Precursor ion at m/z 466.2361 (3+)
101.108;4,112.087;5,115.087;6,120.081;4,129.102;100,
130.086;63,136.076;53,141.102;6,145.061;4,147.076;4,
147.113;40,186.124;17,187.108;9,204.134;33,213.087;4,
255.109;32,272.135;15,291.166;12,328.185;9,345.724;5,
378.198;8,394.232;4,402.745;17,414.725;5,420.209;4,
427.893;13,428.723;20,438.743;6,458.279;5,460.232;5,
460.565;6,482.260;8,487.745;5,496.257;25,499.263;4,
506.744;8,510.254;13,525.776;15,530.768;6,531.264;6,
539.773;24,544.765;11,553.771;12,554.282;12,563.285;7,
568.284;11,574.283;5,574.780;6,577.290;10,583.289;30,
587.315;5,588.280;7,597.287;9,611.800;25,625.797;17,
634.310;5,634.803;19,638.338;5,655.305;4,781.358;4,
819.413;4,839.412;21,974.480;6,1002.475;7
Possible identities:
  DRLGGRSGGYSSGK, very high, 99%
Monoisotopic mass: 1395.6855 Da
Error: +0.7 ppm
Bonds covered: 11 of 13
From protein: Protein disulfide-isomerase A6 (Pdia6, Q922R8)
Location: 137-150
Organism: Mus musculus
Precursor neutral mass: 1395.686 Da
Matched peaks:
101.11	Imm-K
112.09	Imm-R-NH3
129.10	y1-H2O
130.09	y1-NH3
136.08	Imm-Y
145.06	internal SG
147.11	y1
186.12	y2-H2O
187.11	y2-NH3
204.13	y2
255.11	b2-NH3
272.14	b2
291.17	y3
328.19	b6++
378.20	y4
420.21	b9-NH3++
427.89	y13+++
428.72	b9++
460.23	p-H2O+++
460.57	p-NH3+++
499.26	b5
506.74	y11++
510.25	b10++
544.77	b11-H2O++
553.77	b11++
554.28	y12-H2O++
563.29	y12++
588.28	b12-H2O++
597.29	b12++
625.80	b13++
638.34	b6-NH3
655.31	y7
839.41	b9-NH3
1002.48	b10-NH3

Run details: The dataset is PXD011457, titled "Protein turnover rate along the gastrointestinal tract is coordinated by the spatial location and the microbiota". The sample was obtained from Mus musculus. Protein cleavage by trypsin. Frag. method: HCD.